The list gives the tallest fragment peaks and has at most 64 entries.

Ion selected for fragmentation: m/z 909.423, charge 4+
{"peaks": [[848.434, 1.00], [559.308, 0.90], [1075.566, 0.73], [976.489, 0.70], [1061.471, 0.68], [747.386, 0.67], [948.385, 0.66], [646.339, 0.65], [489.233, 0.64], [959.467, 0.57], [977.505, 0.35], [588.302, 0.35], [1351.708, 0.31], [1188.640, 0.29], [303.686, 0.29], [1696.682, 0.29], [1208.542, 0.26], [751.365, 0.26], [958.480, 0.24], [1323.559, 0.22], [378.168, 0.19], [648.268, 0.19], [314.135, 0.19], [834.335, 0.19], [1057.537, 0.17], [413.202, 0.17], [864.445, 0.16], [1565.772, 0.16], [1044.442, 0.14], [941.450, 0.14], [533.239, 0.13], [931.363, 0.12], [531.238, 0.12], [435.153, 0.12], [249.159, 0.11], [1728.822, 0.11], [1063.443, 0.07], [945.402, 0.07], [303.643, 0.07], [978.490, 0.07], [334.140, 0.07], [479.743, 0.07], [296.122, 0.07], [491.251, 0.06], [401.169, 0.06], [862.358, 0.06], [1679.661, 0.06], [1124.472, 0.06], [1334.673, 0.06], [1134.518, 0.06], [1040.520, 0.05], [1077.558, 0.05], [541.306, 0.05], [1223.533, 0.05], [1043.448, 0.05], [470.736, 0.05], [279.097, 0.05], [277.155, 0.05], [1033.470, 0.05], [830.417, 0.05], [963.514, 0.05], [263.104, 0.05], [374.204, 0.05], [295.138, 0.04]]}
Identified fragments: 249.159 int LY-CO; 263.104 int FD; 277.155 int LY; 279.097 int YD; 296.122 int PSE-H2O; 314.135 int PSE; 374.204 y7²⁺; 378.168 int YDV; 413.202 int PSEV; 435.153 int FDGD; 479.743 y9-H2O²⁺; 489.233 int PLYD; 491.251 int LYDV; 531.238 b9²⁺; 533.239 b5; 541.306 y5-H2O; 559.308 y5; 588.302 int PLYDV; 646.339 y6; 648.268 b6; 747.386 y7; 751.365 int PLYDVY; 830.417 y8-H2O; 834.335 b7; 848.434 y8; 931.363 b8-NH3; 945.402 b17-NH3²⁺; 948.385 b8; 958.480 y9-H2O; 959.467 y9-NH3; 976.489 y9; 1033.470 a9; 1043.448 b9-H2O; 1044.442 b9-NH3; 1057.537 y10-H2O; 1061.471 b9; 1075.566 y10; 1188.640 y11; 1208.542 b10; 1323.559 b11; 1334.673 y12-NH3; 1351.708 y12; 1679.661 b15-NH3; 1696.682 b15
Sequence: KTMGDDWNLFDGDSNPLYDVYIVQTTSPSEVK
Estimated confidence: 90%
Could also be: none
Chemical formula: C161H240N38O56S; Theoretical neutral mass: 3633.6821 Da; Matched intensity: 86%; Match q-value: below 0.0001; Precursor neutral mass: 3633.663 Da

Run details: Sample organism: Streptococcus mutans serotype C. Peptides were produced with trypsin as the protease. Spectra from Q Exactive HF.